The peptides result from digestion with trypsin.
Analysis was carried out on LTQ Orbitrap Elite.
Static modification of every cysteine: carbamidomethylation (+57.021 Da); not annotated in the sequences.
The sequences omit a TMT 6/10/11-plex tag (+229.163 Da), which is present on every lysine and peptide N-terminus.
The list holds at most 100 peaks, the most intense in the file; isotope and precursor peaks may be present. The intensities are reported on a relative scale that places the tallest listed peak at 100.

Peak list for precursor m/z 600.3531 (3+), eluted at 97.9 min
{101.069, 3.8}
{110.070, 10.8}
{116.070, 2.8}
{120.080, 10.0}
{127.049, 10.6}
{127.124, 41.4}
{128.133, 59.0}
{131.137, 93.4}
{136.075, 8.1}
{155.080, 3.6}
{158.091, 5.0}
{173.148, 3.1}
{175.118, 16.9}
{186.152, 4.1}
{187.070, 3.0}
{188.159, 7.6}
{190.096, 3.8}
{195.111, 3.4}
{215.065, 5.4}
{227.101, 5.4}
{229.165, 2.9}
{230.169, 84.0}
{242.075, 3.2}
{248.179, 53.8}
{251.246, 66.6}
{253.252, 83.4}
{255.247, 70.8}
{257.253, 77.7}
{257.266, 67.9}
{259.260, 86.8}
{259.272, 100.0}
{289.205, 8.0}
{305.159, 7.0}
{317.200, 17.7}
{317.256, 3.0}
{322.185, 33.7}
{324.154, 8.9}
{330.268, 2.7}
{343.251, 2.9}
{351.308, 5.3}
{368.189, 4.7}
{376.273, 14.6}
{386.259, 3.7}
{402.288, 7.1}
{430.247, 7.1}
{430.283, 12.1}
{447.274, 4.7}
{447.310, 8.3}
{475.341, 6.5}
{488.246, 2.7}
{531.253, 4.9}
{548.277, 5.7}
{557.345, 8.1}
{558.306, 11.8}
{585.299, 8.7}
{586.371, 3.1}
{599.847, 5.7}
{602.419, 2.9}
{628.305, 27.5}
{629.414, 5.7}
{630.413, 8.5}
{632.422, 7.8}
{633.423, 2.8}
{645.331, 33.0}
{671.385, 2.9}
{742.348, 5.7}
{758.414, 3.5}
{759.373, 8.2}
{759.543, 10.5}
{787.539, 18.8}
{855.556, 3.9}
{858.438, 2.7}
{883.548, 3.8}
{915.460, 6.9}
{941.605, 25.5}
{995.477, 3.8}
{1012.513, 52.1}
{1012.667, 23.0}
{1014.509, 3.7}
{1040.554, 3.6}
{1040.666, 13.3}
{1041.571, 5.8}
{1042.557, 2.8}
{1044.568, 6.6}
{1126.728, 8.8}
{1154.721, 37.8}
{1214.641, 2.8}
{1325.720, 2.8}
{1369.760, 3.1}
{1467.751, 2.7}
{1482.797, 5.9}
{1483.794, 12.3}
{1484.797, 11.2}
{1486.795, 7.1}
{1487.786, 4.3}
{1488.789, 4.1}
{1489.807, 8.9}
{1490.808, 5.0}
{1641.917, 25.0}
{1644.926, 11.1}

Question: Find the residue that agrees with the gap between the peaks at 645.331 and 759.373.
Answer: The separation is 114.042, consistent with asparagine (N) at residue mass 114.043.

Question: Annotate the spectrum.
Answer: 175.118: y1 | 322.185: y2 | 548.277: y4 | 645.331: y5 | 759.373: y6 | 858.438: y7 | 915.460: y8 | 1012.513: y9 | 1369.760: y10 | 317.200: b1 | 430.283: b2 | 787.539: b3 | 941.605: b5 | 1154.721: b7 | 158.091: y1-17 | 305.159: y2-17 | 531.253: y4-17 | 628.305: y5-17 | 742.348: y6-17 | 995.477: y9-17 | 289.205: a1 | 402.288: a2 | 759.543: a3 | 1126.728: a7 | 324.154: int PPE | 368.189: int PGVN | 120.080: imm(F) | 230.169: cleaved tag | 127.124: reporter ion | 128.133: reporter ion | 131.137: reporter ion

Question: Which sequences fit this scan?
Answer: SLKPGVNPPEFR
Match probability: 99%

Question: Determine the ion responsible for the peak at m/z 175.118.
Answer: m/z 175.118 corresponds to y1, i.e. the last residue (R), charge 1+.

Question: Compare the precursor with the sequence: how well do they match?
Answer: Referenced to the computed m/z of 600.3575, the error is -7.3 ppm.